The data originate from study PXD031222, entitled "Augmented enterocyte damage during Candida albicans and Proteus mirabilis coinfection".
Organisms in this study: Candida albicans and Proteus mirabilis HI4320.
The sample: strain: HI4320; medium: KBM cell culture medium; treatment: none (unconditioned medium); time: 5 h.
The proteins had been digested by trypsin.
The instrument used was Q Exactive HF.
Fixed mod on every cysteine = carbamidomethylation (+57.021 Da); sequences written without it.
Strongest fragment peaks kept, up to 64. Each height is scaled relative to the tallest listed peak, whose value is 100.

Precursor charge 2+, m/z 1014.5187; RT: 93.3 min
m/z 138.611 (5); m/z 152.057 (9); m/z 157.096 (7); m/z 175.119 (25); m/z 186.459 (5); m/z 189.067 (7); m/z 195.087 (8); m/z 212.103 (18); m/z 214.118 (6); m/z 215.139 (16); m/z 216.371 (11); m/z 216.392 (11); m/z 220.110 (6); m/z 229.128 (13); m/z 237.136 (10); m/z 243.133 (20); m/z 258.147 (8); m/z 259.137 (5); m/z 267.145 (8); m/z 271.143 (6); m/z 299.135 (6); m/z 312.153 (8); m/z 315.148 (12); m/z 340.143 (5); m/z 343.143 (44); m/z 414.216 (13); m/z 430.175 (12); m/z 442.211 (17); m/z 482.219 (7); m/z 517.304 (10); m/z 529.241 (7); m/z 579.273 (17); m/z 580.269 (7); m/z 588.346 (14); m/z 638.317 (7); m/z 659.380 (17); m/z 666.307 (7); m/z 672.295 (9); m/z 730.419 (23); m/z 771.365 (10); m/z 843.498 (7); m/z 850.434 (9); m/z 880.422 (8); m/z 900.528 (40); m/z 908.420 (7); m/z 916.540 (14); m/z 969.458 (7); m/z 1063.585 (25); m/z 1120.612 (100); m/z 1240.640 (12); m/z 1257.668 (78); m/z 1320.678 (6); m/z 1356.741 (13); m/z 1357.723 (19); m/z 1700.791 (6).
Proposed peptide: LESPGGMVHGYGLAAAQLTR
Confidence: secure
Molecular formula: C88H142N26O27S
Precursor mass error: -1.5 ppm
Intensity explained: 71%
Backbone bonds with an ion: 12 of 19
Peak assignments:
y1+ 175.119
internal-GM 189.067
internal-HG 195.087
internal-PGG 212.103
internal-AAA 214.118
a2+ 215.139
internal-VH 237.136
b2+ 243.133
y2-NH3+ 259.137
internal-SPGG 299.135
b3-H2O+ 312.153
internal-PGGM 343.143
internal-PGGMV 442.211
y4+ 517.304
internal-PGGMVH 579.273
y5+ 588.346
y6+ 659.380
b7+ 672.295
y7+ 730.419
b8+ 771.365
y8+ 843.498
y9+ 900.528
b9+ 908.420
y10+ 1063.585
y11+ 1120.612
y12-NH3+ 1240.640
y12+ 1257.668
y13+ 1356.741